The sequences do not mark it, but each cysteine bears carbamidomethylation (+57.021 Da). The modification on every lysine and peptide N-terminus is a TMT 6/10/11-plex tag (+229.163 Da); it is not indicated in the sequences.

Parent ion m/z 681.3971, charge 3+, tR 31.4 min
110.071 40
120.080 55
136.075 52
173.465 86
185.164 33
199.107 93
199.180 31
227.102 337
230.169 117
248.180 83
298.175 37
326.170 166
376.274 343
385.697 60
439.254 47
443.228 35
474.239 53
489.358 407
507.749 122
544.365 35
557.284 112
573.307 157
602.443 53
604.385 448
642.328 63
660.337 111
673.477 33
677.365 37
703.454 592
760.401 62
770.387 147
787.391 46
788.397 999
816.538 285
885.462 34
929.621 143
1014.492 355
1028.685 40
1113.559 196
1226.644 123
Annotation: 376.274 is y1 +K, 489.358 is y2 +L, 604.385 is y3 +D, 703.454 is y4 +V, 816.538 is y5 +I, 929.621 is y6 +L, 1028.685 is y7 +V, 474.239 is b2 +DE, 573.307 is b3 +V, 660.337 is b4 +S, 788.397 is b5 +Q, 1014.492 is b7 +PE, 1113.559 is b8 +V, 1226.644 is b9 +L, 642.328 is b4-H2O, 770.387 is b5-H2O, 760.401 is a5, 199.107 is int. PE-CO, 227.102 is int. PE, 326.170 is int. PEV, 439.254 is int. PEVL, 230.169 is cleaved tag
Leading candidate: DEVSQPEVLIVDLK [99%]
Calculated monoisotopic mass: 2041.1713 Da
Precursor mass error: -0.9 ppm
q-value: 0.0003
Source protein: Clathrin heavy chain (CTHT_0072960, G0SHQ1)
Residues: 45-58
Protein's organism: Chaetomium thermophilum
Observed mass: 2041.169 Da
Order not shown by the fragments: D1-E2, P6-E7

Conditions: The sample is from Thermochaetoides thermophila. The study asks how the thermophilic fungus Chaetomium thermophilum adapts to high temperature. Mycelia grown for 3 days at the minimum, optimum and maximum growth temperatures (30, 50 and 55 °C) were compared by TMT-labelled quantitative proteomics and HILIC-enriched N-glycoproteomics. Sample conditions: strain: CGMCC 3.17990; material: mycelium; medium: CCM medium; time: 3 days growth; temperature: 30, 50 and 55 °C mixed in one TMT set; fraction: 8. The proteins were cleaved with trypsin. Recorded with HCD fragmentation (instrument: Q Exactive Plus).